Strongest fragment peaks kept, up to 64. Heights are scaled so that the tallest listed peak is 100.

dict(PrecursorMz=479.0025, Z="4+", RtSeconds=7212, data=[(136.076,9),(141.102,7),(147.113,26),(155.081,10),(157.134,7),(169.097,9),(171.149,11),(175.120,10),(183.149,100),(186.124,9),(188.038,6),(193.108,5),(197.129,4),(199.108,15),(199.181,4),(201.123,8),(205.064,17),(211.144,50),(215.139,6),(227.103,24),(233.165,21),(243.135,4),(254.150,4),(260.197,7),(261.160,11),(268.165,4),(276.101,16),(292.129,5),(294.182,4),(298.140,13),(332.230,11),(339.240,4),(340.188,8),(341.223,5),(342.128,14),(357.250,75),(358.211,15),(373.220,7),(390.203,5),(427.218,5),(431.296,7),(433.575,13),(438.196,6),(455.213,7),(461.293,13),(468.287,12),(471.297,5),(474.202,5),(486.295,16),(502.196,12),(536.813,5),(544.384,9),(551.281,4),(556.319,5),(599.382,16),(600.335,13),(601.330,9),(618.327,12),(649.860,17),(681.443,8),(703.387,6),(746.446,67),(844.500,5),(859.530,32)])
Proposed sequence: GM[Oxidation]APELPEDLYHLVK[Carbamidomethyl]K
Estimated probability: 90%
Close rivals: -
Formula: C86H137N21O26S
Monoisotopic mass: 1911.9764 Da
Precursor mass error: +2.3 ppm
Share of listed intensity explained: 27%
Bonds covered: 12 of 15
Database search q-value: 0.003
Taxon: Caenorhabditis elegans
Neutral mass: 1911.981 Da
Stretches of unproven order: G1-M2, P4-E5, D9-L10
Annotation:
136.076	imm(Y)
147.113	y1
205.064	b2
276.101	b3
298.140	internal-APE
332.230	y2
340.188	internal-PEL
341.223	y5++
342.128	internal-PED
358.211	y8+++
431.296	y3
433.575	y10+++
438.196	b5-CH4SO
455.213	internal-LPED
474.202	a5
502.196	b5
536.813	y8++
544.384	y4
551.281	b6-CH4SO
601.330	y9++
649.860	y10++
681.443	y5
844.500	y6

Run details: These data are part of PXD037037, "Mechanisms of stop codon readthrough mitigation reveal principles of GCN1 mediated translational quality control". The study's record names Caenorhabditis elegans and Homo sapiens. Digestion protease: trypsin. Acquired on Q Exactive HF with HCD.